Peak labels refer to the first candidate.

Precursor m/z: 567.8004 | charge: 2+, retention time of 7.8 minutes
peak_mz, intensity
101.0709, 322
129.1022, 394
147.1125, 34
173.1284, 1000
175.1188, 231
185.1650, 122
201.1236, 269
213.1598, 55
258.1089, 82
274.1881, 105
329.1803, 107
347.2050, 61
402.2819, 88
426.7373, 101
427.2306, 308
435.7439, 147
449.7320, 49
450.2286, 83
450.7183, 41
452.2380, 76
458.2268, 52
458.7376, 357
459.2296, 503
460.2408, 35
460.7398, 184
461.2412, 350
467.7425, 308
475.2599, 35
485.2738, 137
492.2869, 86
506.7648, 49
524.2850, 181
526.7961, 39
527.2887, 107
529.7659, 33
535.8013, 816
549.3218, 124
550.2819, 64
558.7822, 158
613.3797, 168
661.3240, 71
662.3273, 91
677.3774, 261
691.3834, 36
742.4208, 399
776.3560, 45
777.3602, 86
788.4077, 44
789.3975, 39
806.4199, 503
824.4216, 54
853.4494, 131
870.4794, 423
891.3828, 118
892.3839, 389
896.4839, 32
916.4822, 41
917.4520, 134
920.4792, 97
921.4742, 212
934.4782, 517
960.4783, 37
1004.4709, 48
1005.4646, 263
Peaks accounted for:
ion	m/z
y1	175.1188
y2	274.1881
y3	402.2819
y4	549.3218
y5	677.3774
y6	806.4199
y7	934.4782
y7++	467.7425
y8++	524.2850
b2	201.1236
b3	329.1803
b4	458.2268
b8	960.4783
y5-CH4SO	613.3797
y6-CH4SO	742.4208
y6-H2O	788.4077
y6-NH3	789.3975
y7-CH4SO	870.4794
y7-NH3	917.4520
y7-CH4SO++	435.7439
y7-H2O++	458.7376
y7-NH3++	459.2296
y8-CH4SO++	492.2869
b8-CH4SO	896.4839
a2	173.1284
parent-CH4SO++	535.8013
int. QE	258.1089
imm(Q)	101.0709
Interpretation: SLQEQM(ox)KVR
Reliability: almost certain, 99%
Close rivals: none
Modifications: oxidation on M6; Theoretical neutral mass: 1133.5863 Da; Explained intensity: 64%; Cleavages seen: 8 of 8; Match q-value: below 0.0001; Protein match: Outer membrane chaperone Skp (OmpH) (Amuc_0405, B2UND1); Taxon: Akkermansia muciniphila
Likely interfering peptide: KLDDAQDATR [z=2] - y3 347.2050, y6 661.3240, y7 776.3560, y8 891.3828, y9 1004.4709

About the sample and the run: The sample was obtained from Akkermansia muciniphila ATCC BAA-835. Recorded for this sample: strain: MucT (ATCC BAA-835); material: cells; medium: basal medium; treatment: vehicle control; time: 21 h. Enzyme used for proteolysis: trypsin. The fragmentation method was HCD, and the measurements were made on Orbitrap Exploris 480.